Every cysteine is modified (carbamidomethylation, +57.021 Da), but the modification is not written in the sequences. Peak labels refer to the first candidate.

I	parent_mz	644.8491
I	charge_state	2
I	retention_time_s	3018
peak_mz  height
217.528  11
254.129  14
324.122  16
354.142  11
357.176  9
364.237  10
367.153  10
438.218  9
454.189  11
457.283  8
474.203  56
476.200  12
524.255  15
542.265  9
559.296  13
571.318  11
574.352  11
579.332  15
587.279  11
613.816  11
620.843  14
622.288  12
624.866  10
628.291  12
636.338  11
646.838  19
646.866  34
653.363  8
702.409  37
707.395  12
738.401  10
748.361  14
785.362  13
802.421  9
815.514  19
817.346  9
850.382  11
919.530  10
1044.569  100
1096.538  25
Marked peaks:
574.352	y5
702.409	y6
815.514	y7
1044.569	y9
579.332	y10(2+)
474.203	b4
587.279	b5
636.338	p-NH3(2+)
357.176	int(DLQ)
Match: MINDLQTNVIK
Conf.: secure
Chemical formula: C55H97N15O18S
Mass error: -1.6 ppm
Bonds covered: 5 of 10
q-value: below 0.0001
Organism: Flavobacterium johnsoniae
Precursor neutral mass: 1287.684 Da
Stretches of unproven order: N3-D4, T7-K11

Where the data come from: Sample organism: Flavobacterium johnsoniae. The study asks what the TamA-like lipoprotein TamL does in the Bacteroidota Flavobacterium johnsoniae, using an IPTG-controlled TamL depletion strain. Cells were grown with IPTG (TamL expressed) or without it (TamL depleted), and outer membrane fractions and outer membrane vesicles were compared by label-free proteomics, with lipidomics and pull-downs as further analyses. Sample conditions: medium: CYE medium. Protein cleavage by trypsin. Analysis was carried out on timsTOF Pro.